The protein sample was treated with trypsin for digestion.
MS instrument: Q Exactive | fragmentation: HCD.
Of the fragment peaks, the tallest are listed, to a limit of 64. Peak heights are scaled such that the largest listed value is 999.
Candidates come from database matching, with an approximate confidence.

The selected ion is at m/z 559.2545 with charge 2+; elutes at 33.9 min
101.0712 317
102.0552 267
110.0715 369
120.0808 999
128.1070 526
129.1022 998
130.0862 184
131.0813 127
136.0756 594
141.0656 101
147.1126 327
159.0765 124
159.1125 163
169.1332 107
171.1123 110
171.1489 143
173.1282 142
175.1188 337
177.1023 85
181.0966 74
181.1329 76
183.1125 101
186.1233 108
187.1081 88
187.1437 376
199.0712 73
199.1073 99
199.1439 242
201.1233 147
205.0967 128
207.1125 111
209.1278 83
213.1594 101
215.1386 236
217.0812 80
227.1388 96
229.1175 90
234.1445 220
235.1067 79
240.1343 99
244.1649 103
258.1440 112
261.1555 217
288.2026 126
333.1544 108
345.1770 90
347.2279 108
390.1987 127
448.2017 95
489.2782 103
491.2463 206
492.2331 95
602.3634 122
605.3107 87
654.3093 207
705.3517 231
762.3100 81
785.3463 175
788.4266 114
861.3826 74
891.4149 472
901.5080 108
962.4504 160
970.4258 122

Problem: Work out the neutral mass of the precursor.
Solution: 1116.494 Da, which is the difference m/z − 1.00728 multiplied by 2.

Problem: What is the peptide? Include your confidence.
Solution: FGQMYTEGGK
Estimated confidence: 0.99
Lower-ranked matches: nothing close

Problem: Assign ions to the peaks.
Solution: 147.11 (y1); 261.16 (y3); 390.20 (y4); 491.25 (y5); 654.31 (y6); 785.35 (y7); 970.43 (y9); 205.10 (b2); 333.15 (b3); 129.10 (y1-H2O); 130.09 (y1-NH3); 186.12 (y2-H2O); 187.11 (y2-NH3); 448.20 (y8-H2O^2+); 177.10 (a2); 101.07 (immonium Q); 102.06 (immonium E); 120.08 (immonium F); 136.08 (immonium Y)

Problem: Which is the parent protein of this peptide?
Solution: Dolichyl-diphosphooligosaccharide--protein glycosyltransferase subunit STT3A (CG1518-RA, B3DN57), residues 666 to 675 (shared; other genes: 1).

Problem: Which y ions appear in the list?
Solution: y1, y3, y4, y5, y6, y7 and y9.

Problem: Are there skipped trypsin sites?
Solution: None present.